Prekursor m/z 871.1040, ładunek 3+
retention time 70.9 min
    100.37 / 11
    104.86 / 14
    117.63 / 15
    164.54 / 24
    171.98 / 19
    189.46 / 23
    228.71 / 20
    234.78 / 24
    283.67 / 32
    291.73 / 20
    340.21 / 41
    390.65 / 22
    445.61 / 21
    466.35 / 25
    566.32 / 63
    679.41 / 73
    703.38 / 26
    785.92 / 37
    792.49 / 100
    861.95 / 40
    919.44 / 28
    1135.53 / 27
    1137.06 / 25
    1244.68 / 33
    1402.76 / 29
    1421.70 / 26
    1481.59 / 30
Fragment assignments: 703.38 (y6); 919.44 (y8 +SE); 1135.53 (y10 +TD); 566.32 (b3 +(tmt)-HQA); 283.67 (b3++); 679.41 (b4 +L); 340.21 (b4++); 792.49 (b5 +L)
Leading candidate: (tmt)-HQALLPLQC(cam)GETDSELSAQER
Conf.: probable, 90%
Close rivals: -
Modifications: a TMT 6/10/11-plex tag on the N-terminus and carbamidomethylation on C9
Molecular formula: C106[13C]4H180N31[15N]O39S
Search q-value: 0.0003
Observed mass: 2610.290 Da
Stretches of unproven order: H1-A3, P6-E11, T12-D13, S14-E15, L16-R21

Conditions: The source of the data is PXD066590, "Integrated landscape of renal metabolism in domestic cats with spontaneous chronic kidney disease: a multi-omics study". Taxonomy: Felis catus. The sample: material: kidney medulla. The protein sample was treated with trypsin for digestion. The instrument in this experiment was Orbitrap Fusion Lumos.